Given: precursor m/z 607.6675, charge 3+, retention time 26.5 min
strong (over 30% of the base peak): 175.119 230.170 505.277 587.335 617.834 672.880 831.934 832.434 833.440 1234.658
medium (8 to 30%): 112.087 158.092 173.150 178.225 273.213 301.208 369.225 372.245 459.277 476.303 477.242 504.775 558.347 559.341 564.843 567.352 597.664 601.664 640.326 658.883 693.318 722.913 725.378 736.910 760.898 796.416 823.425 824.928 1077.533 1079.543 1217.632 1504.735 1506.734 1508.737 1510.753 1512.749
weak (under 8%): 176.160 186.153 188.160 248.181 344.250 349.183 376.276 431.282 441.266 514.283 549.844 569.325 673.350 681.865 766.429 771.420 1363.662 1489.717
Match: (+229.16)-AASQPSK(+229.16)SEQSSR
Certainty: 0.99
PTMs: a TMT 6/10/11-plex tag on the N-terminus and a TMT 6/10/11-plex tag on K7; Chemical formula: C69[13C]8H131N21[15N]2O27; Calculated monoisotopic mass: 1819.9794 Da; Mass error: +0.7 ppm; Bond coverage: 9 of 12; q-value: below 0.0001; Source protein: Treacle protein (Tcof1, O08784); Location: 916-928; Organism: Mus musculus; Stretches of unproven order: P5-S6, S8-E9
Ion assignments: 230.170 = tag ion; 587.335 = b4; 175.119 = y1; 617.834 = y9++; 1234.658 = y9; 672.880 = b9++; 372.245 = b2; 301.208 = b1; 601.664 = precursor-H2O+++; 760.898 = y12++; 459.277 = b3; 477.242 = y4; 736.910 = b10++; 559.341 = a4; 564.843 = b7++; 725.378 = y11++; 273.213 = a1; 158.092 = y1-NH3; 1217.632 = y9-NH3; 112.087 = Imm-R-NH3; 693.318 = y6; 344.250 = a2; 681.865 = y10++; 441.266 = b3-H2O; 569.325 = b4-H2O; 673.350 = y10-NH3++; 771.420 = b6; 431.282 = a3; 349.183 = y3

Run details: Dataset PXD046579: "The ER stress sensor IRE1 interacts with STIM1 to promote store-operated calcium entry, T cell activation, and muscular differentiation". In terms of species, the sample is from Mus musculus. Sample conditions: strain: mouse embryonic fibroblasts; material: cells; medium: 25 mM glucose medium; extract: Fe-NTA phosphopeptide enrichment; mixed genotypes: IRE1 knockout and IRE1 knockout with IRE1-HA re-expression. Cleaved with trypsin. Acquisition details: instrument Orbitrap Fusion Lumos, fragmentation HCD.